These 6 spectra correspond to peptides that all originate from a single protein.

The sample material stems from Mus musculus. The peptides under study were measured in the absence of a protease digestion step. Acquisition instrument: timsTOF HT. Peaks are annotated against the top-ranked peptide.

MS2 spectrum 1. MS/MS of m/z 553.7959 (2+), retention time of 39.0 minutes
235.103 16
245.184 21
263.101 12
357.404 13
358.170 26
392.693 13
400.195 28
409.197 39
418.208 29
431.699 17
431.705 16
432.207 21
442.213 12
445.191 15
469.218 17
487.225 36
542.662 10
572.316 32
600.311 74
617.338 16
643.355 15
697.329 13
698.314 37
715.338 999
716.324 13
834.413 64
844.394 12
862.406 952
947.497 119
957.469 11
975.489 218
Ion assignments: [(715.34, "b6+"), (862.41, "b7+"), (975.49, "b8+"), (947.50, "a8+"), (600.31, "b5+"), (834.41, "a7+"), (698.31, "b6-NH3+"), (487.23, "b4+"), (572.32, "a5+"), (400.20, "b3+"), (358.17, "b6++"), (245.18, "y2+"), (469.22, "b4-H2O+"), (431.71, "b7++"), (445.19, "internal-ESLD"), (697.33, "b6-H2O+"), (844.39, "b7-H2O+"), (263.10, "internal-DF"), (957.47, "b8-H2O+")]
Putative peptide: NRESLDFLL (confidence 99%)

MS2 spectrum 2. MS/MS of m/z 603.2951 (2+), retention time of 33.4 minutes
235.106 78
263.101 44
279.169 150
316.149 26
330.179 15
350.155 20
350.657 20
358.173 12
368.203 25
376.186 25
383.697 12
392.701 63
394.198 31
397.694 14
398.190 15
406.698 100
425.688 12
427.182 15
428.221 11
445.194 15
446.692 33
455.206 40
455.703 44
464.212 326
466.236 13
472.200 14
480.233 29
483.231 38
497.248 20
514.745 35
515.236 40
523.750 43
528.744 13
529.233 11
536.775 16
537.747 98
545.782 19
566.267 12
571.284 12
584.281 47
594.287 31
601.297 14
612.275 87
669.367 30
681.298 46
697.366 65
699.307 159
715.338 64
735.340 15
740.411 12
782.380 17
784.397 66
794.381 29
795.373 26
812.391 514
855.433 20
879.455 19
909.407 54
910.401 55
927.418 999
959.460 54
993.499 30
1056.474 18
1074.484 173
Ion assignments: [(927.42, "b8+"), (812.39, "b7+"), (464.21, "b8++"), (1074.48, "b9+"), (699.31, "b6+"), (279.17, "y2+"), (406.70, "b7++"), (537.75, "b9++"), (612.28, "b5+"), (235.11, "internal-DF-CO"), (784.40, "a7+"), (697.37, "internal-PNRESL"), (909.41, "b8-H2O+"), (584.28, "a5+"), (681.30, "b6-H2O+"), (263.10, "internal-DF"), (455.70, "b8-NH3++"), (455.21, "b8-H2O++"), (483.23, "b4+"), (394.20, "y3+"), (594.29, "precursor-H2O++"), (993.50, "y8+"), (794.38, "b7-H2O+"), (316.15, "internal-SLD"), (376.19, "y3-H2O+"), (368.20, "internal-PNR"), (497.25, "y8++"), (350.16, "b6++"), (879.46, "y7+"), (545.78, "y9++"), (1056.47, "b9-H2O+"), (536.78, "y9-H2O++"), (445.19, "internal-ESLD"), (398.19, "b7-NH3++"), (397.69, "b7-H2O++"), (528.74, "b9-H2O++"), (529.23, "b9-NH3++")]
Putative peptide: DPNRESLDFL (confidence 99%)

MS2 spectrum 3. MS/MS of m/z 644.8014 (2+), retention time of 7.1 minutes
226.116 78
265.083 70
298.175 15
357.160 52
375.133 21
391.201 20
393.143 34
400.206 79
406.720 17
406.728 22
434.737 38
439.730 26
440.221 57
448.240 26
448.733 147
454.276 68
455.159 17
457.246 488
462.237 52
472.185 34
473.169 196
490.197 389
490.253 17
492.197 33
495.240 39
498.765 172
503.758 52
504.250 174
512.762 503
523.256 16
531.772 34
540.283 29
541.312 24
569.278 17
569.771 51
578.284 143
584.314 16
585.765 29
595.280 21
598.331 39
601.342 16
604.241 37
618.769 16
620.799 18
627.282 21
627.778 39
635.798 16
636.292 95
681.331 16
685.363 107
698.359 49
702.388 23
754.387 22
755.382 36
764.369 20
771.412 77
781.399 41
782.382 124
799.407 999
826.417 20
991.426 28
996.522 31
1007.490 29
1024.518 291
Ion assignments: [(799.41, "b8+"), (512.76, "b10++"), (490.20, "y4+"), (1024.52, "b10+"), (473.17, "y4-NH3+"), (504.25, "b10-NH3++"), (448.73, "b9++"), (578.28, "b11++"), (782.38, "b8-NH3+"), (685.36, "b7+"), (636.29, "precursor-NH3++"), (400.21, "b8++"), (771.41, "a8+"), (265.08, "y2+"), (454.28, "b4+"), (440.22, "b9-NH3++"), (357.16, "internal-PQM"), (503.76, "b10-H2O++"), (569.77, "b11-NH3++"), (781.40, "b8-H2O+"), (598.33, "b6+"), (604.24, "y5+"), (393.14, "y3+"), (472.19, "y4-H2O+"), (996.52, "a10+"), (585.77, "y11-NH3++"), (1007.49, "b10-NH3+"), (991.43, "y9+"), (439.73, "b9-H2O++"), (541.31, "b5+"), (375.13, "y3-H2O+"), (391.20, "b8-H2O++"), (569.28, "b11-H2O++"), (635.80, "precursor-H2O++"), (584.31, "internal-PVRSGS"), (298.18, "b3+")]
Putative peptide: TPVRSGSNPQMD (confidence 99%)

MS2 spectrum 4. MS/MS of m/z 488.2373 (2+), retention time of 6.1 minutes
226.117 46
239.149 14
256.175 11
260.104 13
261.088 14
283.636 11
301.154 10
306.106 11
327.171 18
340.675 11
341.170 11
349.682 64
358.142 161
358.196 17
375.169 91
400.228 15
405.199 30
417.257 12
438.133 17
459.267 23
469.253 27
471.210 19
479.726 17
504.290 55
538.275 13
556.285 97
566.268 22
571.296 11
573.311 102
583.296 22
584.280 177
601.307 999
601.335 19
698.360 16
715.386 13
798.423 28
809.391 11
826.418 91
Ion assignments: [(601.31, "b6+"), (584.28, "b6-NH3+"), (358.14, "y3-NH3+"), (573.31, "a6+"), (375.17, "y3+"), (826.42, "b8+"), (349.68, "b7++"), (226.12, "internal-PQ"), (405.20, "b8-NH3++"), (798.42, "a8+"), (469.25, "b5-H2O+"), (583.30, "b6-H2O+"), (479.73, "precursor-NH3++"), (698.36, "b7+"), (400.23, "b4+"), (261.09, "y2-NH3+"), (239.15, "b2-NH3+"), (260.10, "y2-H2O+"), (341.17, "b7-NH3++"), (809.39, "b8-NH3+"), (256.18, "b2+"), (340.68, "b7-H2O++"), (301.15, "b6++")]
Putative peptide: VRSGSNPQM (confidence 99%)

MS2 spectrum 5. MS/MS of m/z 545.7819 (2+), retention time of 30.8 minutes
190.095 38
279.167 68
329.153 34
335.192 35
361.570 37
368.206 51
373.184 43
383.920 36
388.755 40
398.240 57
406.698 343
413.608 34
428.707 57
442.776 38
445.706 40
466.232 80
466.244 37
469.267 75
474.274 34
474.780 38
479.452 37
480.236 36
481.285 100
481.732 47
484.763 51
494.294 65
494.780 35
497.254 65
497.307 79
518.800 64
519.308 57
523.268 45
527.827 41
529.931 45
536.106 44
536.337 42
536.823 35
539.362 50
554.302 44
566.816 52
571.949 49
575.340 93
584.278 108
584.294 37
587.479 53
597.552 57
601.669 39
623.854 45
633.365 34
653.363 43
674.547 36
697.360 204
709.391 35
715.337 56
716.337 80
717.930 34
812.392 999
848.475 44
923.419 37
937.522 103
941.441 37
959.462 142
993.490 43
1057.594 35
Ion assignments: [(812.39, "b7+"), (406.70, "b7++"), (697.36, "b6+"), (959.46, "b8+"), (584.28, "b5+"), (279.17, "y2+"), (497.25, "b4+"), (368.21, "b3+"), (993.49, "y8+"), (373.18, "internal-RES"), (941.44, "b8-H2O+"), (480.24, "b8++")]
Putative peptide: PNRESLDFL (confidence 99%)

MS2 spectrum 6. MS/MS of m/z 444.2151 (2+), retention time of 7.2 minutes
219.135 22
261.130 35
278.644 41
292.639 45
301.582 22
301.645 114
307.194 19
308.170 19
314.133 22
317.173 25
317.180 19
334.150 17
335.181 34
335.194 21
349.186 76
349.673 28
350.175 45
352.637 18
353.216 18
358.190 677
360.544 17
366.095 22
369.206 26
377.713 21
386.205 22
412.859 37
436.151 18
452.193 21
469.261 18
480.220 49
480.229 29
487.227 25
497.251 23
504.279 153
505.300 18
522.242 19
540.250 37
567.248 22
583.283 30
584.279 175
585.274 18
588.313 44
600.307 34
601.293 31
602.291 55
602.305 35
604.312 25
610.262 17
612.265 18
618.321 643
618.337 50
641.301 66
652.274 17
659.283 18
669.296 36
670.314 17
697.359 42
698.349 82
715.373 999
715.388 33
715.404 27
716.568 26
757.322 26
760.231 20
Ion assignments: [(715.37, "y6+"), (358.19, "y6++"), (618.32, "y5+"), (584.28, "internal-PNRES"), (504.28, "y4+"), (698.35, "y6-NH3+"), (349.19, "y6-H2O++"), (641.30, "a6+"), (697.36, "y6-H2O+"), (540.25, "b5+"), (669.30, "b6+"), (600.31, "y5-H2O+"), (601.29, "y5-NH3+"), (349.67, "y6-NH3++"), (487.23, "internal-NRES"), (219.14, "y2+"), (522.24, "b5-H2O+"), (652.27, "b6-NH3+")]
Putative peptide: GDPNRESL (confidence 99%)

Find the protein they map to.
Islet amyloid polypeptide (Iapp, P12968).

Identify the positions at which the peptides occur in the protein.
TPVRSGSNPQMD (24-35), VRSGSNPQM (26-34), GDPNRESL (81-88), DPNRESLDFL (82-91), PNRESLDFL (83-91), NRESLDFLL (84-92).

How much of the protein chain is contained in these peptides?
Coverage by residue: 24 of 93 (26%).